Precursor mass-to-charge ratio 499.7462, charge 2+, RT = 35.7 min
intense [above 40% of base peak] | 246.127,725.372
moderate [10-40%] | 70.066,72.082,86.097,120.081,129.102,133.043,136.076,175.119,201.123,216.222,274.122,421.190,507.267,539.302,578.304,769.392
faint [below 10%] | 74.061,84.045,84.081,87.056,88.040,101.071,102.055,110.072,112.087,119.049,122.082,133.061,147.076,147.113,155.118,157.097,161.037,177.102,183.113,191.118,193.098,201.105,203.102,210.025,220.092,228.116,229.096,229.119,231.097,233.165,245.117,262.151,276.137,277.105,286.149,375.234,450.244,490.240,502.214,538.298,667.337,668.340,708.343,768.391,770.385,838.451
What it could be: {"C[Carbamidomethyl]LFAGFQR": "secure, 99%"}
Modified residues: carbamidomethylation on C1
Chemical formula: C45H67N13O11S
Calculated mass: 997.4804 Da
Mass error: -2.5 ppm
Bonds covered: 6 of 7
From protein: Heterogeneous nuclear ribonucleoprotein U (HNRNPU, Q00839)
Protein positions: 594-601
Specificity: one end was not made by the enzyme
Order not fixed by the main ion series: F6-Q7
Peak identities: 175.119 = y1, 450.244 = y3, 507.267 = y4, 578.304 = y5, 725.372 = y6, 838.451 = y7, 274.122 = b2, 421.190 = b3, 286.149 = y2-NH3, 490.240 = y4-NH3, 708.343 = y6-NH3, 133.043 = a1, 246.127 = a2, 276.137 = int(FQ), 84.045 = immonium Q-NH3, 86.097 = immonium L/I, 101.071 = immonium Q, 112.087 = immonium R-NH3, 120.081 = immonium F

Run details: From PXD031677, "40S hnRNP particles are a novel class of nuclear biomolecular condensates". Source species: Homo sapiens. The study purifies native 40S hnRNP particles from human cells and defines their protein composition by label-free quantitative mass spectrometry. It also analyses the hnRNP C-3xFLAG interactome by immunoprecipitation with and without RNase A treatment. The protease here was trypsin.